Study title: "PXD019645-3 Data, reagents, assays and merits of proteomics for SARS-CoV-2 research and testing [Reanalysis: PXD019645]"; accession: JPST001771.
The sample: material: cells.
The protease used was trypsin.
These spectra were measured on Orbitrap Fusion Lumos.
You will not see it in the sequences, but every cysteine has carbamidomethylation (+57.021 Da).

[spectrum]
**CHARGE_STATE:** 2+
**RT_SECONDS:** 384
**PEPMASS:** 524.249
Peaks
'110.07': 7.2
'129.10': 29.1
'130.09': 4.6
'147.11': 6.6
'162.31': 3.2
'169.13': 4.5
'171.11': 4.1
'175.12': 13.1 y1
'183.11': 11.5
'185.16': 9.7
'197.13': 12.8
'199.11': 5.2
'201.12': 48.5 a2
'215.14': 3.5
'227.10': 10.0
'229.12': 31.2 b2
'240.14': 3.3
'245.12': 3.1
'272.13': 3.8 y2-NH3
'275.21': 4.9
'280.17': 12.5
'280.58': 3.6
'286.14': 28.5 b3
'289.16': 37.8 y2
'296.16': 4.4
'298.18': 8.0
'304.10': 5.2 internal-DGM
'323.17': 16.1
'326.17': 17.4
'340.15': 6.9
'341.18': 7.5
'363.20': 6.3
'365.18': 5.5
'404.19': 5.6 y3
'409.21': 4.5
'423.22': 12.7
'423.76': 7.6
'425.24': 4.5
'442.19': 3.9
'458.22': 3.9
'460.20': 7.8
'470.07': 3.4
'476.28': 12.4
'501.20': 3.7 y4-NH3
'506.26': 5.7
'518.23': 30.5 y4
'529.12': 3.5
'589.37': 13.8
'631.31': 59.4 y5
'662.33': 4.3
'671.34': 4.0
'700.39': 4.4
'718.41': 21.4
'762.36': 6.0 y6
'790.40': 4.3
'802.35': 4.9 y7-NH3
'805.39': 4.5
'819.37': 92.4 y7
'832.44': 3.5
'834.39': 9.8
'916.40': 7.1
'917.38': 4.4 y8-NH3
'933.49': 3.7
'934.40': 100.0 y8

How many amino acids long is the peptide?
Residues: 9.

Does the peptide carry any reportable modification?
None to report.

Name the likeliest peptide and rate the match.
IDGMLNDNR
Conf.: near certain

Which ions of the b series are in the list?
b2 and b3.

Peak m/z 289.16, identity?
Ion y2 is the peak at m/z 289.16: the last 2 residues (NR), charge 1+.

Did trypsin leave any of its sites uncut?
Missed cleavages: none.